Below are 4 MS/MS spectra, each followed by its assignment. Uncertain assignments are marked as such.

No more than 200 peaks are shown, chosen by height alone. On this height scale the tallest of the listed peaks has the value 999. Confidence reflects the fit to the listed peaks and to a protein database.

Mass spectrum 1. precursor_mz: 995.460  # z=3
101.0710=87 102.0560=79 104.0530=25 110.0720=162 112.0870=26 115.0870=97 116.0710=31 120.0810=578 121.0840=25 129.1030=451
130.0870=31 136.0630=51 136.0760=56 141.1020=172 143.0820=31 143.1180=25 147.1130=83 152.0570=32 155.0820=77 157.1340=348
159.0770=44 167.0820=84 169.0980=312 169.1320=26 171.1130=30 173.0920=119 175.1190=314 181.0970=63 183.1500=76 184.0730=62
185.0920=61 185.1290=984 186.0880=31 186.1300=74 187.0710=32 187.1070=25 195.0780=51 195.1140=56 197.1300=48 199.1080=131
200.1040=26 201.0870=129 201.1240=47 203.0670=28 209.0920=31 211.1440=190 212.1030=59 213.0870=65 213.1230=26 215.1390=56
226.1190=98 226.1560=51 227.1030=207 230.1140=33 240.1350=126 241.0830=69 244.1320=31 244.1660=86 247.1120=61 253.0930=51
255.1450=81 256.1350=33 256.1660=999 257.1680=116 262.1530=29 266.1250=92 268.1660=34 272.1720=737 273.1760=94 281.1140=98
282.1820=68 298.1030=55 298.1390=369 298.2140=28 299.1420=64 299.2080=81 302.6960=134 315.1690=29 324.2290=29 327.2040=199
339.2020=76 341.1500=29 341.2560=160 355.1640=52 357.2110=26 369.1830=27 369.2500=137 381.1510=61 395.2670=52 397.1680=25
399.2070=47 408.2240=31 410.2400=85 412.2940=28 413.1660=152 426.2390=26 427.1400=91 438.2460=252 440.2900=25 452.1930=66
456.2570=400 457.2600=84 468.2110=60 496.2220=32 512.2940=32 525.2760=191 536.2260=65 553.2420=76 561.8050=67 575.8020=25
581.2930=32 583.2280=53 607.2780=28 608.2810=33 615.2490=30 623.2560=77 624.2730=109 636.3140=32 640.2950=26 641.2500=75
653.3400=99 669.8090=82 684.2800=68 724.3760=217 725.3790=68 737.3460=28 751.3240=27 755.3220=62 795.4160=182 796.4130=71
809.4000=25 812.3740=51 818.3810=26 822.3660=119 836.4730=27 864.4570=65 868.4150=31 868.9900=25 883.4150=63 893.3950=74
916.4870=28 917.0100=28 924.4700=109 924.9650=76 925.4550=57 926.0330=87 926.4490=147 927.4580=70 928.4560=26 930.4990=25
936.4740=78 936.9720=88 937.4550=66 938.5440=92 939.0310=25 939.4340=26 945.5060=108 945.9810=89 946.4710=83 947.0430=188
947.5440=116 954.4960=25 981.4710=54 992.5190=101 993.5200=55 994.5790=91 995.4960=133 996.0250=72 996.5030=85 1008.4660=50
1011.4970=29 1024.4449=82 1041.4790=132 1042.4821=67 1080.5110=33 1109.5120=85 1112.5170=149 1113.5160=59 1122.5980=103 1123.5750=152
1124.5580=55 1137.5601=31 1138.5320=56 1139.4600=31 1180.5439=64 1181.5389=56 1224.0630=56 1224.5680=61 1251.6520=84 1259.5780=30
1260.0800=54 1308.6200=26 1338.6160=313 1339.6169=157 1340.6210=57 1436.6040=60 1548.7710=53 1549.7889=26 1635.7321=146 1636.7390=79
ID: LAALATADHQMKPAEPEADMAAQS(ph)PSPR [about even]; alternatively LAALATADHQMKPAEPEADMAAQSPS(ph)PR [about even]
Too few site-determining ions to place the modification firmly.
Labelled peaks (first sequence): 175.1190 -> y1 +R; 272.1720 -> y2 +P; 456.2570 -> y4 +PS; 623.2560 -> y5 +S(ph); 893.3950 -> y8 +AAQ; 1139.4600 -> y10 +DM; 185.1290 -> b2 +LA; 256.1660 -> b3 +A; 369.2500 -> b4 +L; 440.2900 -> b5 +A; 864.4570 -> b9; 992.5190 -> b10 +Q; 1251.6520 -> b12 +MK; 255.1450 -> y2-NH3; 438.2460 -> y4-H2O; 525.2760 -> y5-H3PO4; 653.3400 -> y6-H3PO4; 724.3760 -> y7-H3PO4; 795.4160 -> y8-H3PO4; 926.4490 -> y9-H3PO4; 1041.4790 -> y10-H3PO4; 1112.5170 -> y11-H3PO4; 1338.6160 -> y13-H3PO4; 669.8090 -> y13-H3PO4++; 1635.7321 -> y16-H3PO4; 818.3810 -> y16-H3PO4++; 1080.5110 -> y20-H3PO4++; 1224.0630 -> y23-H3PO4++; 1259.5780 -> y24-H3PO4++; 157.1340 -> a2; 341.2560 -> a4; 412.2940 -> a5; 115.0870 -> internal-AA-CO; 141.1020 -> internal-PA-CO; 143.0820 -> internal-AA; 155.0820 -> internal-AT-H2O; 159.0770 -> internal-AD-CO; 167.0820 -> internal-PS-H2O; 169.0980 -> internal-PA; 173.0920 -> internal-AT; 185.0920 -> internal-PS; 187.0710 -> internal-AD; 199.1080 -> internal-EP-CO; 200.1040 -> internal-AQ; 201.0870 -> internal-AE; 209.0920 -> internal-EP-H2O; 226.1190 -> internal-ATA-H2O; 226.1560 -> internal-KP; 227.1030 -> internal-EP; 244.1320 -> internal-ATA; 253.0930 -> internal-DH; 266.1250 -> internal-HQ; 298.1390 -> internal-PAE; 327.2040 -> internal-AALA; 357.2110 -> internal-ALAT; 381.1510 -> internal-DHQ; 397.1680 -> internal-HQM; 413.1660 -> internal-PEAD; 426.2390 -> internal-KPAE; 452.1930 -> internal-ADHQ; 615.2490 -> internal-PEADMA; 101.0710 -> immonium Q; 102.0560 -> immonium E; 104.0530 -> immonium M; 110.0720 -> immonium H; 112.0870 -> immonium R-NH3; 186.1300 -> b2 iso1; 257.1680 -> b3 iso1; 273.1760 -> y2 iso1; 299.1420 -> internal-PAE iso1; 457.2600 -> y4 iso1; 725.3790 -> y7-H3PO4 iso1; 796.4130 -> y8-H3PO4 iso1; 927.4580 -> y9-H3PO4 iso1; 928.4560 -> y9-H3PO4 iso2; 993.5200 -> b10 iso1; 1042.4821 -> y10-H3PO4 iso1; 1113.5160 -> y11-H3PO4 iso1; 1224.5680 -> y23-H3PO4++ iso1; 1260.0800 -> y24-H3PO4++ iso1; 1339.6169 -> y13-H3PO4 iso1; 1340.6210 -> y13-H3PO4 iso2; 1636.7390 -> y16-H3PO4 iso1

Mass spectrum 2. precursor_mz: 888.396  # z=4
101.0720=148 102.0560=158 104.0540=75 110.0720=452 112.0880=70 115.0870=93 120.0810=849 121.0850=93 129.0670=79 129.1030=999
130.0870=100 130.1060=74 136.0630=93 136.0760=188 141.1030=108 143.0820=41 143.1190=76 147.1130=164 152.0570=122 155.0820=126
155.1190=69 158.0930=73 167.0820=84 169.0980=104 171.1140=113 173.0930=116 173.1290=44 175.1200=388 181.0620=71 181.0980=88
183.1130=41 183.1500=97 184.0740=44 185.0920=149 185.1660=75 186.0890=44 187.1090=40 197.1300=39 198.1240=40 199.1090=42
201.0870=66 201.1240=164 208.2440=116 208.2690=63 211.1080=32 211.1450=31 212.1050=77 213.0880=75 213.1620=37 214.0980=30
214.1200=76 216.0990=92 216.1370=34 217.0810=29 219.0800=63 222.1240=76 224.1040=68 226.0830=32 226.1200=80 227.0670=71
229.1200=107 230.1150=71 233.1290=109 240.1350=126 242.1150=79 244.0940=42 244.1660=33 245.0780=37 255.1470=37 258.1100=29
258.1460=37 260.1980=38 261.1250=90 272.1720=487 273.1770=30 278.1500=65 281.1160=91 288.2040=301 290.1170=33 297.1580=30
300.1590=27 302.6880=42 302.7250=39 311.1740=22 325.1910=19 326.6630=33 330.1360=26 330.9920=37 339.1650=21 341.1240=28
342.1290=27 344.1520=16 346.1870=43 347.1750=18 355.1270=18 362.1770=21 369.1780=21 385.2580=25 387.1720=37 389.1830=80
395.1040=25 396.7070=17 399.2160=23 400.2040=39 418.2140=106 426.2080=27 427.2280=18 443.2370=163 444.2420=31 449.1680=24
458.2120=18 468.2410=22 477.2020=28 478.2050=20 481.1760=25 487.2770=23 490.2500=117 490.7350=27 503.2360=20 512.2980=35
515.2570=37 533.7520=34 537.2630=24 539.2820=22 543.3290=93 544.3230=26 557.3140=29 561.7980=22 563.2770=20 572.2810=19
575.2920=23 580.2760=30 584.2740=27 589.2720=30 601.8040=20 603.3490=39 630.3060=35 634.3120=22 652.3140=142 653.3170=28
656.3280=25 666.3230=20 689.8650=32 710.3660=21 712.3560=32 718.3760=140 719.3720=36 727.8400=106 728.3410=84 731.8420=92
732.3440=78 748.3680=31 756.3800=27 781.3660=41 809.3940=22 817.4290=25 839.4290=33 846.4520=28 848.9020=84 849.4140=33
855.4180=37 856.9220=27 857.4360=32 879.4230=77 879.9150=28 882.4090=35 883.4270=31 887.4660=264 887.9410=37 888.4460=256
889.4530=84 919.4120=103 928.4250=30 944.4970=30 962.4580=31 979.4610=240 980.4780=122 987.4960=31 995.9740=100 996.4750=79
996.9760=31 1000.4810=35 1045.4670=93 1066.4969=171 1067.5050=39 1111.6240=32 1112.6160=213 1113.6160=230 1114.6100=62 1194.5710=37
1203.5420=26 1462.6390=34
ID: KSMAPS(ph)MASASGMRSPPTPGSPYQSPTEHNEPR [about even]; alternatively KSMAPSMASASGMRS(ph)PPTPGSPYQSPTEHNEPR [less likely]; alternatively KSMAPSMAS(ph)ASGMRSPPTPGSPYQSPTEHNEPR [less likely]; alternatively KSMAPSMASAS(ph)GMRSPPTPGSPYQSPTEHNEPR [less likely]
Too few site-determining ions to place the modification firmly.
Labelled peaks (first sequence): 175.1200 -> y1 +R; 272.1720 -> y2 +P; 652.3140 -> y5 +HNE; 326.6630 -> y5++; 781.3660 -> y6 +E; 261.1250 -> y6+++; 882.4090 -> y7 +T; 979.4610 -> y8 +P; 1066.4969 -> y9 +S; 533.7520 -> y9++; 1194.5710 -> y10 +Q; 727.8400 -> y12++ +PY; 995.9740 -> y18++; 216.1370 -> b2 +KS; 347.1750 -> b3 +M; 418.2140 -> b4 +A; 515.2570 -> b5 +P; 158.0930 -> y1-NH3; 255.1470 -> y2-NH3; 634.3120 -> y5-H2O; 589.2720 -> y10-NH3++; 198.1240 -> b2-H2O; 199.1090 -> b2-NH3; 400.2040 -> b4-H2O; 731.8420 -> b15-H3PO4++; 879.4230 -> b18-H3PO4++; 919.4120 -> b18-H2O++; 212.1050 -> internal-ASA-H2O; 216.0990 -> internal-ASG; 224.1040 -> internal-PGS-H2O; 230.1150 -> internal-ASA; 242.1150 -> internal-PGS; 290.1170 -> internal-SMA; 339.1650 -> internal-PGSP; 387.1720 -> internal-SMAP; 389.1830 -> internal-PYQ; 478.2050 -> internal-HNEP; 101.0720 -> immonium Q; 102.0560 -> immonium E; 104.0540 -> immonium M; 110.0720 -> immonium H; 112.0880 -> immonium R-NH3; 136.0760 -> immonium Y; 273.1770 -> y2 iso1; 653.3170 -> y5 iso1; 728.3410 -> y12++ iso1; 732.3440 -> b15-H3PO4++ iso1; 996.4750 -> y18++ iso1; 996.9760 -> y18++ iso2; 1067.5050 -> y9 iso1

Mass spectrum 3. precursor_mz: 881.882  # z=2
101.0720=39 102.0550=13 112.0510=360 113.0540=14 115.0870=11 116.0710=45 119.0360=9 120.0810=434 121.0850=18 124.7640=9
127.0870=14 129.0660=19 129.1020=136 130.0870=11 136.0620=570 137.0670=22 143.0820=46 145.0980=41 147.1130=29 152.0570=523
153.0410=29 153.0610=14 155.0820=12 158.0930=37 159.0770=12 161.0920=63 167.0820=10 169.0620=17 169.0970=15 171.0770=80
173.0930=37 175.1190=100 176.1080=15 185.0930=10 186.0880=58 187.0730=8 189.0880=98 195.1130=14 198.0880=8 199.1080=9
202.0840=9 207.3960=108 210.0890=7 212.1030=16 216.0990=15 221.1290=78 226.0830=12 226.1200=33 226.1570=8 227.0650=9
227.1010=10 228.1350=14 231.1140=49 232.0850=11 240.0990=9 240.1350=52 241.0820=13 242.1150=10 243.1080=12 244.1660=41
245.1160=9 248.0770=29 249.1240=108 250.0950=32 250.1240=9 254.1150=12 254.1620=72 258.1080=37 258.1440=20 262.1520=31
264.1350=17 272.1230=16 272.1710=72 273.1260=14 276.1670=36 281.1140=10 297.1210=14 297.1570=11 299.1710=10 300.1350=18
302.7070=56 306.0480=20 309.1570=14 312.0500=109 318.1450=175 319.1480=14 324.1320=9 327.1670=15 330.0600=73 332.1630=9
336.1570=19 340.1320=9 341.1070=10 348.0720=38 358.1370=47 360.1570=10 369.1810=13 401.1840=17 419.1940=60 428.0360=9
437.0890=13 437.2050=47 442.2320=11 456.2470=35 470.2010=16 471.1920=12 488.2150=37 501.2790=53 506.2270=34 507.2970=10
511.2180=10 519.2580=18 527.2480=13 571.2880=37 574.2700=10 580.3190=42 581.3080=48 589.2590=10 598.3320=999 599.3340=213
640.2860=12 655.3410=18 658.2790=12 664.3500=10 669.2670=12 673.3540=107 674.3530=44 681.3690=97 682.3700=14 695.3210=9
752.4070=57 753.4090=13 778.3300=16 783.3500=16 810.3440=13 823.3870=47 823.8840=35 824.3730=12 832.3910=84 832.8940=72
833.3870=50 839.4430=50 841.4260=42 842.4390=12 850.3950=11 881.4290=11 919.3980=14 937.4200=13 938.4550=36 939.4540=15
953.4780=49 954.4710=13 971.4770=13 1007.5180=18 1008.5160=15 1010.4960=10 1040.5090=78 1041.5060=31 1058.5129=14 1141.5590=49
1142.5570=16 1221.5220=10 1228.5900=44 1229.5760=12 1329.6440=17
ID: STFTSTSNSAT(ph)PPQTR [highly likely]
Labelled peaks: 175.1190 -> y1 +R; 276.1670 -> y2 +T; 501.2790 -> y4 +PQ; 598.3320 -> y5 +P; 937.4200 -> y8 +SAT(ph); 189.0880 -> b2 +ST; 336.1570 -> b3 +F; 437.2050 -> b4 +T; 158.0930 -> y1-NH3; 580.3190 -> y5-H2O; 581.3080 -> y5-NH3; 681.3690 -> y6-H3PO4; 752.4070 -> y7-H3PO4; 839.4430 -> y8-H3PO4; 919.3980 -> y8-H2O; 953.4780 -> y9-H3PO4; 1040.5090 -> y10-H3PO4; 1141.5590 -> y11-H3PO4; 1221.5220 -> y11-H2O; 571.2880 -> y11-H3PO4++; 1228.5900 -> y12-H3PO4; 1329.6440 -> y13-H3PO4; 171.0770 -> b2-H2O; 318.1450 -> b3-H2O; 419.1940 -> b4-H2O; 506.2270 -> b5-H2O; 161.0920 -> a2; 159.0770 -> internal-SA; 195.1130 -> internal-PP; 202.0840 -> internal-SN; 221.1290 -> internal-TF-CO; 226.1200 -> internal-PQ; 231.1140 -> internal-TF-H2O; 249.1240 -> internal-TF; 309.1570 -> internal-PQT-H2O; 327.1670 -> internal-PQT; 101.0720 -> immonium Q; 120.0810 -> immonium F; 121.0850 -> immonium F iso1; 319.1480 -> b3-H2O iso1; 599.3340 -> y5 iso1; 682.3700 -> y6-H3PO4 iso1; 753.4090 -> y7-H3PO4 iso1; 1041.5060 -> y10-H3PO4 iso1; 1142.5570 -> y11-H3PO4 iso1

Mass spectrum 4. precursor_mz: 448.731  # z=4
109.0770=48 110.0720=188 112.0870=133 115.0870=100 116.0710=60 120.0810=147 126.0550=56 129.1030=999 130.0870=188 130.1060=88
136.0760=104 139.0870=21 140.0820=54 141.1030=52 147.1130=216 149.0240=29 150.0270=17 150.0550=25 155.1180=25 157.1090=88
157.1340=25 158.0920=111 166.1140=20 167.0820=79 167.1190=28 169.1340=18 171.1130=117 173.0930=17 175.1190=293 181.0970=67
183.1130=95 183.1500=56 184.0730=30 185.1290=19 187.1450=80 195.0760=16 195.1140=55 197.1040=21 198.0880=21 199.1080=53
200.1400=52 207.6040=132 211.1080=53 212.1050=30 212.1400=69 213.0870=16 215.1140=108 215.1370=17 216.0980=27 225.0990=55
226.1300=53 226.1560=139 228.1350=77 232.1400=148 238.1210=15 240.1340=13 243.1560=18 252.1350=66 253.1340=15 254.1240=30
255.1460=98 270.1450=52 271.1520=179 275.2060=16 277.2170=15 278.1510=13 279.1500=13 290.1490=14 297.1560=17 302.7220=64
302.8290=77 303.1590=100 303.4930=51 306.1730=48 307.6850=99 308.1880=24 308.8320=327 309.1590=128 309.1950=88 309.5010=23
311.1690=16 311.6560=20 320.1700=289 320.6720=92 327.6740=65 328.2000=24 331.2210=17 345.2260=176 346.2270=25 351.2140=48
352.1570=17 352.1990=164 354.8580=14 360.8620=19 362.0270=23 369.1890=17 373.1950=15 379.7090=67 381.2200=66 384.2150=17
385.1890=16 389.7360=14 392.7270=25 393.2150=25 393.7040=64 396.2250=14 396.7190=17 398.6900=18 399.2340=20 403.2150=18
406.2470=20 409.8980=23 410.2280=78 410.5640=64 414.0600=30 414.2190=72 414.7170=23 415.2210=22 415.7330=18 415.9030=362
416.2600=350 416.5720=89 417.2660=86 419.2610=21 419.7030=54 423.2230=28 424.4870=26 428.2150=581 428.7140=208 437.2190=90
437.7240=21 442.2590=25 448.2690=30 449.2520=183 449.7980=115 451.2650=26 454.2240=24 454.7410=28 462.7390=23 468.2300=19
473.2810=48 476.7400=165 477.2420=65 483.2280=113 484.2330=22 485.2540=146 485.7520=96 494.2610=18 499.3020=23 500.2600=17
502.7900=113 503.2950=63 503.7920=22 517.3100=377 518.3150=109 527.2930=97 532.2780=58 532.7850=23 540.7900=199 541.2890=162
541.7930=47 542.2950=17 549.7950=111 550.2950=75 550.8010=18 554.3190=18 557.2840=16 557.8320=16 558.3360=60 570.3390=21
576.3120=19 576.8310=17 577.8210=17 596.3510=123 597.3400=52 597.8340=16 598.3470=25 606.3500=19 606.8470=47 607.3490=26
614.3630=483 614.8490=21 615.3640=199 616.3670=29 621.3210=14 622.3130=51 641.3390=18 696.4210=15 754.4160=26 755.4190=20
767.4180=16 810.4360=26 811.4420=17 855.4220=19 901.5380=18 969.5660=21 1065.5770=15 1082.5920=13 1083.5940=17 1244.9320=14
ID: RNPDRFS(ph)PKPTALGR [almost certain]
Labelled peaks: 175.1190 -> y1 +R; 232.1400 -> y2 +G; 345.2260 -> y3 +L; 416.2600 -> y4 +A; 517.3100 -> y5 +T; 614.3630 -> y6 +P; 307.6850 -> y6++; 271.1520 -> b2 +RN; 483.2280 -> b4 +PD; 320.1700 -> b5++ +R; 393.7040 -> b6++ +F; 157.1090 -> y1-H2O; 158.0920 -> y1-NH3; 215.1140 -> y2-NH3; 328.2000 -> y3-NH3; 399.2340 -> y4-NH3; 499.3020 -> y5-H2O; 596.3510 -> y6-H2O; 597.3400 -> y6-NH3; 606.3500 -> y11-H3PO4++; 254.1240 -> b2-NH3; 621.3210 -> b5-H2O; 311.6560 -> b5-NH3++; 385.1890 -> b6-NH3++; 855.4220 -> b7-H3PO4; 428.2150 -> b7-H3PO4++; 476.7400 -> b8-H3PO4++; 540.7900 -> b9-H3PO4++; 243.1560 -> a2; 252.1350 -> internal-PTA-H2O; 270.1450 -> internal-PTA; 369.1890 -> internal-PDR; 112.0870 -> immonium R-NH3; 120.0810 -> immonium F; 308.1880 -> y6++ iso1; 320.6720 -> b5++ iso1; 346.2270 -> y3 iso1; 417.2660 -> y4 iso1; 428.7140 -> b7-H3PO4++ iso1; 477.2420 -> b8-H3PO4++ iso1; 484.2330 -> b4 iso1; 518.3150 -> y5 iso1; 541.2890 -> b9-H3PO4++ iso1; 541.7930 -> b9-H3PO4++ iso2; 542.2950 -> b9-H3PO4++ iso3; 598.3470 -> y6-NH3 iso1; 615.3640 -> y6 iso1; 616.3670 -> y6 iso2

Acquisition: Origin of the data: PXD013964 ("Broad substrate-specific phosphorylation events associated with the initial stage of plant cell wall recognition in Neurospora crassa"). The sample is from Neurospora crassa. The peptides come from proteins digested with trypsin. Instrument for these spectra: Q Exactive.